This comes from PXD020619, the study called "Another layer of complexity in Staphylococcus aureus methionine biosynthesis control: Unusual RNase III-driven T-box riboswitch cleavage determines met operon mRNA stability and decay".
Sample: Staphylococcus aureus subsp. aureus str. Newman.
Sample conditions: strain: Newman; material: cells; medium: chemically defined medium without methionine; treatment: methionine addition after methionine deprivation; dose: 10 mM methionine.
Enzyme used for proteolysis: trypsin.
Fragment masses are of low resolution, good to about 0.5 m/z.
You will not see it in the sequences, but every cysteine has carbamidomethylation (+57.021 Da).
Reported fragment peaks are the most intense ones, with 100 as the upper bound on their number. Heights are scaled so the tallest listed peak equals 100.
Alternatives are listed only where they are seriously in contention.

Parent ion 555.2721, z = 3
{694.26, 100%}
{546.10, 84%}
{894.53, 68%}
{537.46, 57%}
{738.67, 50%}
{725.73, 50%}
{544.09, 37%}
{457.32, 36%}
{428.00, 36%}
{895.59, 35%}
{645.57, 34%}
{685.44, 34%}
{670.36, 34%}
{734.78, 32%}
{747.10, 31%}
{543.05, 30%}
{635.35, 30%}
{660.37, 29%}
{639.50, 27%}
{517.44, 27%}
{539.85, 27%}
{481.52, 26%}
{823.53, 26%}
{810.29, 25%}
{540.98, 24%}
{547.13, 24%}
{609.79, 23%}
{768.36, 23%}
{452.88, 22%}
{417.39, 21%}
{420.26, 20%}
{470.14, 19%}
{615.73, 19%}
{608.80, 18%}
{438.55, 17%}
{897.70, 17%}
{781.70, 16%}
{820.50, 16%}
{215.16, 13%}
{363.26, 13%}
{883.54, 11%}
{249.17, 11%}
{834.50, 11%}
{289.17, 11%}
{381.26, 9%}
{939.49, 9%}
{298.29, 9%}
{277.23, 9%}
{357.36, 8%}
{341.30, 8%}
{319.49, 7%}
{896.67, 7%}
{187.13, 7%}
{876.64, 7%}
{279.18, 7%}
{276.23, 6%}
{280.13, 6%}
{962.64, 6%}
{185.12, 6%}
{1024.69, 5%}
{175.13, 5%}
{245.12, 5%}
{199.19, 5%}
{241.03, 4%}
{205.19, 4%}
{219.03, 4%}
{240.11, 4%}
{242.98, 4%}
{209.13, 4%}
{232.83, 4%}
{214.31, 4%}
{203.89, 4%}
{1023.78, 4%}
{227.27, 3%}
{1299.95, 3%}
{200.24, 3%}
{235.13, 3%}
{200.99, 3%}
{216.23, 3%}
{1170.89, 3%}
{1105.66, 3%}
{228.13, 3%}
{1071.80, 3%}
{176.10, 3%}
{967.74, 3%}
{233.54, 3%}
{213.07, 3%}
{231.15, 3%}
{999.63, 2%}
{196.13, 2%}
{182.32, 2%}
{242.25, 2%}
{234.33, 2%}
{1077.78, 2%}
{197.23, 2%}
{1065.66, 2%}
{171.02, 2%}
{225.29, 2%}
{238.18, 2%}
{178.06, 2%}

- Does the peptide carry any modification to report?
  Yes, a heavy SILAC label on R14.

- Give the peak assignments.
  y1 (185.12) | a2 (249.17) | b2 (277.23) | y7^2 (363.26) | y4 or y8^2 (428.00) | b7^2 (470.14) | b10-H2O^2 (609.79) | y11^2 (645.57) | y12-H2O^2 (685.44) | y12^2 (694.26) | b6 (810.29) | b7 (939.49)

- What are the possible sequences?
  YIPYCIEPSLGADR(+10)
Chance of being right: 0.98
Other candidates: none

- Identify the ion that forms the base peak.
  The ion y12^2 gives the peak at m/z 694.26; it corresponds to the last 12 residues (PYCIEPSLGADR), charge 2+.

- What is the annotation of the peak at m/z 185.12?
  The peak at m/z 185.12 is the ion y1, which here means the last residue (R), charge 1+.

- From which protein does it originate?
  Glycine--tRNA ligase (glyQS, A6QHA8), residues 324 to 337.

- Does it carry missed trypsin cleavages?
  No missed cleavages.